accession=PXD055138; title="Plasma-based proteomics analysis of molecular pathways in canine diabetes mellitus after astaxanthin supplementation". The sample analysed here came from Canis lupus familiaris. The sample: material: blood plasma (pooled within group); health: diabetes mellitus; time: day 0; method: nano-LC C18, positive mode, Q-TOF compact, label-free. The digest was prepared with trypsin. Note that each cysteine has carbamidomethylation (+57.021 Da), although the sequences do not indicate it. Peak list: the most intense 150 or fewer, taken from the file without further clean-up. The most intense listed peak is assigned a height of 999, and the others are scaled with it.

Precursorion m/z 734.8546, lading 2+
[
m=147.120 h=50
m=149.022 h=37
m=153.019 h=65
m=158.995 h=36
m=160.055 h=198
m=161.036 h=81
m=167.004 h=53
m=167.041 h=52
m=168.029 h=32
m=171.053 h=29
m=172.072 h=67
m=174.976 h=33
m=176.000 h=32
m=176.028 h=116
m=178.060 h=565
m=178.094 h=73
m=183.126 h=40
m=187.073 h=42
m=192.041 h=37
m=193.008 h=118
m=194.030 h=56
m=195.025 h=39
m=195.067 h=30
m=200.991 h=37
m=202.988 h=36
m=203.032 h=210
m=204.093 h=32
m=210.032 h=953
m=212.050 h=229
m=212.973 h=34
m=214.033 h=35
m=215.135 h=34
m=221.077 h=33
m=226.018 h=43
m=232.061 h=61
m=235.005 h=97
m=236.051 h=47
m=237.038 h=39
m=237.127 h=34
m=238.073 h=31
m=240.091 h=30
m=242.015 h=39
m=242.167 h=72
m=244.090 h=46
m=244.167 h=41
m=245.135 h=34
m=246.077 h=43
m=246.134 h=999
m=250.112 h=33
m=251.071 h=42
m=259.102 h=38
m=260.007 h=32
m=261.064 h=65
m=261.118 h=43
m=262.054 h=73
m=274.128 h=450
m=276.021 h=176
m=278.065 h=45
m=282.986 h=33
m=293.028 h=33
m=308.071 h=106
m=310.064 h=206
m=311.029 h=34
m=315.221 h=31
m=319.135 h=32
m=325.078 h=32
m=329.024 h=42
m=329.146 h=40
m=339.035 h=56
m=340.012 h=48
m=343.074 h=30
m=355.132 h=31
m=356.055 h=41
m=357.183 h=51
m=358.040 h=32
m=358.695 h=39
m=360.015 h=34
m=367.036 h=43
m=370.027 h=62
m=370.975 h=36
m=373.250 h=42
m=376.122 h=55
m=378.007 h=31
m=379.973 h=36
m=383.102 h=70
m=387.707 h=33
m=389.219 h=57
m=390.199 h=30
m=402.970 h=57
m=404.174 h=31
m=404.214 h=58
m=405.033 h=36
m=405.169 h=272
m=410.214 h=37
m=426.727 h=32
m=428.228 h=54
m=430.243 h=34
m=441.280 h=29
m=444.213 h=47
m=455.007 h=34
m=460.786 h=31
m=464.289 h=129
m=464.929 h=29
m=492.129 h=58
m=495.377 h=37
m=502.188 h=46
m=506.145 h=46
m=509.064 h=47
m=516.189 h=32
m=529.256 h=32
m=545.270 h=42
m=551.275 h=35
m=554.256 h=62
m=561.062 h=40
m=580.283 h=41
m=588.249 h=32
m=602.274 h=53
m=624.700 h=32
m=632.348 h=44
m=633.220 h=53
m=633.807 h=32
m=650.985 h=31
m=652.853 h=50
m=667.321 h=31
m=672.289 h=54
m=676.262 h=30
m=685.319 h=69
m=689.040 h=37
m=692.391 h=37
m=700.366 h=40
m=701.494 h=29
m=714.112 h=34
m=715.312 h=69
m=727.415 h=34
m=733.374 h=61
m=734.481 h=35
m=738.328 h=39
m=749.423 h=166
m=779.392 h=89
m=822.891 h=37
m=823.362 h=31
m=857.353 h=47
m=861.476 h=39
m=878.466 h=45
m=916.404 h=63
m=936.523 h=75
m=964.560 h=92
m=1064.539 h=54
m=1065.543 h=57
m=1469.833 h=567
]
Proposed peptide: CLMEDAGEVAFVK (90%)
Monoisotopic mass: 1467.6738 Da
Matched intensity: 21%
Neutral mass: 1467.695 Da
Stretches of unproven order: C1-L2, E4-A6, E8-V9, A10-V12
Peak identities:
a2 246.13
b2 274.13
b3 405.17
y7 749.42
y4 464.29
y10 13C 1065.54
internal MED 376.12
y10 1064.54
internal AGEV 357.18
y1 147.12
y6 692.39
b4-H2O 516.19